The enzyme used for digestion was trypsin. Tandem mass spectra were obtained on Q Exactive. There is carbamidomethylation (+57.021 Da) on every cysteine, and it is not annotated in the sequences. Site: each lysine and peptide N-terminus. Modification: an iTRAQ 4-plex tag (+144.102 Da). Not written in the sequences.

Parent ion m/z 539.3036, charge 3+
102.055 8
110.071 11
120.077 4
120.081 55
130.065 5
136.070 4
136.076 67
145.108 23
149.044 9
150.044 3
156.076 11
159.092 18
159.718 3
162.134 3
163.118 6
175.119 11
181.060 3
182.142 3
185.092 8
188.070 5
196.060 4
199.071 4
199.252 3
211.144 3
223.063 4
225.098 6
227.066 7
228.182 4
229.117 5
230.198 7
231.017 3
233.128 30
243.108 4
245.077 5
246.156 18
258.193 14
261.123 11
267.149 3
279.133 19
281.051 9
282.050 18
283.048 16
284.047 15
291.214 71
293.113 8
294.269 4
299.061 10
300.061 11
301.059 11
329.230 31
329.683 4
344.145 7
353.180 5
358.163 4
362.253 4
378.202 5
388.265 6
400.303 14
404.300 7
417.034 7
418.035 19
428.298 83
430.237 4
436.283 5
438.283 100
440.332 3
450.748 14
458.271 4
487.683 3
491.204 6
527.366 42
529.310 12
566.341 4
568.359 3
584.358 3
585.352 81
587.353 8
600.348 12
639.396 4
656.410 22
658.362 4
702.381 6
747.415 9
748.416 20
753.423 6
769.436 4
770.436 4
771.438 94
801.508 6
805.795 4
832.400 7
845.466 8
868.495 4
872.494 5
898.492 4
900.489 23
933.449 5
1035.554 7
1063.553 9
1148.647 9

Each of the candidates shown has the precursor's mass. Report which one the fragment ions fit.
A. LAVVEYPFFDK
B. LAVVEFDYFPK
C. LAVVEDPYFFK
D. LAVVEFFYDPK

C. Looking at matched b and y ions, we get 6 for A, 7 for B, 12 for C and 7 for D.

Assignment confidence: 99%
Matched peaks:
- 291.214: y1
- 438.283: y2
- 585.352: y3
- 748.416: y4
- 845.466: y5
- 258.193: b1
- 329.230: b2
- 428.298: b3
- 527.366: b4
- 656.410: b5
- 771.438: b6
- 868.495: b7
- 753.423: b6-H2O
- 230.198: a1
- 400.303: a3
- 227.066: int ED-H2O
- 229.117: int VE
- 233.128: int PY-CO
- 245.077: int ED
- 261.123: int PY
- 344.145: int VED
- 102.055: E immonium
- 120.081: F immonium
- 136.076: Y immonium
- 145.108: intact tag